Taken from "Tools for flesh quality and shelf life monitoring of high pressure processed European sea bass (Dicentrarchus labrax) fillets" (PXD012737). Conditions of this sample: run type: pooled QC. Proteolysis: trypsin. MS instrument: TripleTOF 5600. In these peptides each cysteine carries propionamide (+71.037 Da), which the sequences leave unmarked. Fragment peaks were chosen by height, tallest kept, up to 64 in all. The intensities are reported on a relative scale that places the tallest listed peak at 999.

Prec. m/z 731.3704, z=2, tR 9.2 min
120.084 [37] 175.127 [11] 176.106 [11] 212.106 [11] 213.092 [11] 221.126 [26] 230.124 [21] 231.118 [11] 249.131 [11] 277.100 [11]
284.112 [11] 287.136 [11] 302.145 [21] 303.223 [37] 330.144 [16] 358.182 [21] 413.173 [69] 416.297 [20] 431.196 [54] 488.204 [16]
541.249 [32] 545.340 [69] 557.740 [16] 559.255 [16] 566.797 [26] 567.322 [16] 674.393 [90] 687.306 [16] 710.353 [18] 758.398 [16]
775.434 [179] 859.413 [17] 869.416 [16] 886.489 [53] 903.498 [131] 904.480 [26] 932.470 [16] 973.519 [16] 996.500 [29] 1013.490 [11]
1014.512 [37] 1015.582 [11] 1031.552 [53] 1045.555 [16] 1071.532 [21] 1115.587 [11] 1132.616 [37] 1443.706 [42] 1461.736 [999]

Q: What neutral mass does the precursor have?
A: Subtract 1.00728 from the m/z and multiply the result by 2: 1460.726 Da.

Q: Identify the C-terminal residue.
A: Arginine, symbol R.

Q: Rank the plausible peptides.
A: [Gln->pyro-Glu]-QAFTQQTEELKR - almost certain

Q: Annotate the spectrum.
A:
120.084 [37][none] 175.127 [11][none] 176.106 [11][none] 212.106 [11][none] 213.092 [11][none] 221.126 [26][none] 230.124 [21][none] 231.118 [11][none] 249.131 [11][none] 277.100 [11][none]
284.112 [11][none] 287.136 [11][none] 302.145 [21][a3+] 303.223 [37][none] 330.144 [16][b3+] 358.182 [21][none] 413.173 [69][none] 416.297 [20][y3+] 431.196 [54][b4+] 488.204 [16][int(QTEE)]
541.249 [32][b5-H2O+] 545.340 [69][y4+] 557.740 [16][none] 559.255 [16][b5+] 566.797 [26][y9++] 567.322 [16][none] 674.393 [90][y5+] 687.306 [16][b6+] 710.353 [18][none] 758.398 [16][y6-NH3+]
775.434 [179][y6+] 859.413 [17][none] 869.416 [16][none] 886.489 [53][none] 903.498 [131][y7+] 904.480 [26][none] 932.470 [16][none] 973.519 [16][none] 996.500 [29][none] 1013.490 [11][none]
1014.512 [37][y8-NH3+] 1015.582 [11][none] 1031.552 [53][y8+] 1045.555 [16][none] 1071.532 [21][none] 1115.587 [11][y9-NH3+] 1132.616 [37][y9+] 1443.706 [42][none] 1461.736 [999][p+]

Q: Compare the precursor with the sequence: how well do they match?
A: The calculated value is m/z 731.3703, and the resulting error is +0.2 ppm.

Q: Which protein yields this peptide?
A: Myosin heavy chain, fast skeletal muscle (LOC127353475, A0A8P4GDD8), residues 1301 to 1312 (other genes whose proteins hold it: 2).